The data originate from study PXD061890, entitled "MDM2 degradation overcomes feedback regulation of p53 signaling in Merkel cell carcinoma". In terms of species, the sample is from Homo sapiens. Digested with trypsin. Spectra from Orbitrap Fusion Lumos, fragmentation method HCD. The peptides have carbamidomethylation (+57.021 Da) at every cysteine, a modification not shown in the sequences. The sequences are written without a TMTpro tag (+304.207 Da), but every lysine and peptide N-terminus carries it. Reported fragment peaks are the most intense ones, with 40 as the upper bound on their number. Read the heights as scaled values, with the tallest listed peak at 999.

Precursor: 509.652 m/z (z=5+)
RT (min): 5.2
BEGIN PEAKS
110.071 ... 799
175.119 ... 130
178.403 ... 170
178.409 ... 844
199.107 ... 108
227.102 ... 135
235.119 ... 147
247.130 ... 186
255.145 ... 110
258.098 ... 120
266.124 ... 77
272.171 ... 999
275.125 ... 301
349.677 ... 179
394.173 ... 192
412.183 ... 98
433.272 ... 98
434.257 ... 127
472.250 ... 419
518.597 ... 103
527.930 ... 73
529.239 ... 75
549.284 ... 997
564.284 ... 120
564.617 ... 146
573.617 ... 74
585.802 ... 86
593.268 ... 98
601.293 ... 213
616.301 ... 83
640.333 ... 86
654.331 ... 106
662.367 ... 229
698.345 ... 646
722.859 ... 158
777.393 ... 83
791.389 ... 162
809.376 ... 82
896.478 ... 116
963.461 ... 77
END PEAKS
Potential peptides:
* EDLPHHHHHHHQPEAEPR, high
Molecular formula: C104[13C]7H159N37[15N]2O31
Calculated mass: 2543.2240 Da
Bonds covered: 14 of 17
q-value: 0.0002
Neutral mass: 2543.224 Da
Fragment matches:
BEGIN PEAKS
110.071 ... 799 <Imm-H>
175.119 ... 130 <y1>
178.403 ... 170 <none>
178.409 ... 844 <none>
199.107 ... 108 <internal PE-CO>
227.102 ... 135 <internal PE>
235.119 ... 147 <internal PH>
247.130 ... 186 <internal HH-CO>
255.145 ... 110 <y2-NH3>
258.098 ... 120 <none>
266.124 ... 77 <internal HQ>
272.171 ... 999 <y2>
275.125 ... 301 <internal HH>
349.677 ... 179 <y6²⁺>
394.173 ... 192 <none>
412.183 ... 98 <internal HHH>
433.272 ... 98 <none>
434.257 ... 127 <b1>
472.250 ... 419 <y4>
518.597 ... 103 <none>
527.930 ... 73 <b10³⁺>
529.239 ... 75 <none>
549.284 ... 997 <b2>
564.284 ... 120 <none>
564.617 ... 146 <none>
573.617 ... 74 <b11³⁺>
585.802 ... 86 <b7²⁺>
593.268 ... 98 <none>
601.293 ... 213 <y5>
616.301 ... 83 <b12³⁺>
640.333 ... 86 <none>
654.331 ... 106 <b8²⁺>
662.367 ... 229 <b3>
698.345 ... 646 <y6>
722.859 ... 158 <b9²⁺>
777.393 ... 83 <none>
791.389 ... 162 <b10²⁺>
809.376 ... 82 <y7-NH3>
896.478 ... 116 <b5>
963.461 ... 77 <y8>
END PEAKS